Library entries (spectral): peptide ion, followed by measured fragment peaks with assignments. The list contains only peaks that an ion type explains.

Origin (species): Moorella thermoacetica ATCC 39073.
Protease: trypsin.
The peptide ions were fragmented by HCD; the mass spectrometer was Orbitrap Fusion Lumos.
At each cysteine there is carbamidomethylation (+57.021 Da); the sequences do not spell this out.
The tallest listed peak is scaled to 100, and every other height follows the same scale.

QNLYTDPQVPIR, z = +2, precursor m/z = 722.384
136.076	8	immonium Y
175.119	3	y1
225.099	9	b2-H2O
226.082	7	b2-NH3
226.119	2	int(PQ)
243.109	15	b2
325.188	2	int(PQV)
338.182	6	b3-H2O
339.166	11	b3-NH3
355.221	2	y6^2
356.193	10	b3
368.229	4	y3-NH3
385.256	20	y3
484.324	3	y4
501.244	2	b4-H2O
502.230	2	b4-NH3
603.276	1	b5-NH3
612.385	1	y5
692.409	2	y6-NH3
709.436	100	y6
713.378	12	precursor-H2O^2
717.320	7	b6-H2O
824.463	11	y7
925.511	26	y8
1088.574	26	y9
1201.658	13	y10
1315.710	2	y11
Match probability: 99%

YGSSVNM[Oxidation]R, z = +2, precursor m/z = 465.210
136.076	100	immonium Y
158.092	7	y1-NH3
175.119	30	y1
193.097	12	a2
221.091	18	b2
355.166	6	y6^2
372.197	16	y3-CH4SO
436.197	13	y3
471.268	13	y4-CH4SO
535.266	7	y4
558.303	16	y5-CH4SO
622.300	6	y5
645.331	35	y6-CH4SO
702.353	81	y7-CH4SO
709.332	12	y6
766.352	20	y7
Match probability: 99%